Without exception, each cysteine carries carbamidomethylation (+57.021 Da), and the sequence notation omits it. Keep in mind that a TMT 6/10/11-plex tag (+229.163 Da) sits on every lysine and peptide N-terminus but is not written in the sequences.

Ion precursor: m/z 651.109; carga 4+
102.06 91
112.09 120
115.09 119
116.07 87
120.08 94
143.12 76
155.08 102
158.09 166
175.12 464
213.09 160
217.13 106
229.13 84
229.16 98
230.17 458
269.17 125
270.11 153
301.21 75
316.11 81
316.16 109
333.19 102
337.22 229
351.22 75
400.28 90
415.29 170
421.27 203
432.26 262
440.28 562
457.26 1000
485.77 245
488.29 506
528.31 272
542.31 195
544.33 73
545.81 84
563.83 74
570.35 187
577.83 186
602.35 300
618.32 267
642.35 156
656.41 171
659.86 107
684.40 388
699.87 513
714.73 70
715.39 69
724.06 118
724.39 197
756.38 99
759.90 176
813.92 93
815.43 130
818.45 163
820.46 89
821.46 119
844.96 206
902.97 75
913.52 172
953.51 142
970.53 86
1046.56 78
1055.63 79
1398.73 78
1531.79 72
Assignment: ARPFPDGLAEDIDKGEVSAR 99%
PTMs: only the fixed ones
Formula: C108[13C]8H187N29[15N]2O36
Monoisotopic mass: 2600.3964 Da
Protein: Elongation factor 2 (Eef2, P58252)
Position in protein: 606-625
Organism: Mus musculus
Neutral mass: 2600.407 Da
Stretches of unproven order: P3-F4, P5-D6, G15-E16, S18-A19
Fragment annotation: {"y1": 175.12, "y3": 333.19, "y4": 432.26, "y6": 618.32, "y7^2+": 488.29, "y8^2+": 545.81, "y9^2+": 602.35, "y10^2+": 659.86, "y11^2+": 724.39, "y12^2+": 759.90, "y14^2+": 844.96, "b1": 301.21, "b2^2+": 229.16, "b4^2+": 351.22, "b6": 913.52, "b6^2+": 457.26, "b7": 970.53, "b7^2+": 485.77, "b8^2+": 542.31, "b9^2+": 577.83, "b10^2+": 642.35, "b11": 1398.73, "b11^2+": 699.87, "b13^2+": 813.92, "b16^3+": 724.06, "y1-17": 158.09, "y2-17": 229.13, "y3-17": 316.16, "b2-17": 440.28, "b3-17^2+": 269.17, "b4-17": 684.40, "b7-17": 953.51, "internal PD": 213.09, "internal PDG": 270.11, "internal AED": 316.11, "internal KG": 415.29, "internal KGE": 544.33, "imm. E": 102.06, "imm. R-17": 112.09, "imm. F": 120.08, "cleaved tag": 230.17}

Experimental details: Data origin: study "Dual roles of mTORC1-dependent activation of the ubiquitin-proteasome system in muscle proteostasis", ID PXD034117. Organism(s): Mus musculus. Recorded for this sample: material: skeletal muscle. Proteins were proteolysed with trypsin. Note that the instrument was Q Exactive HF.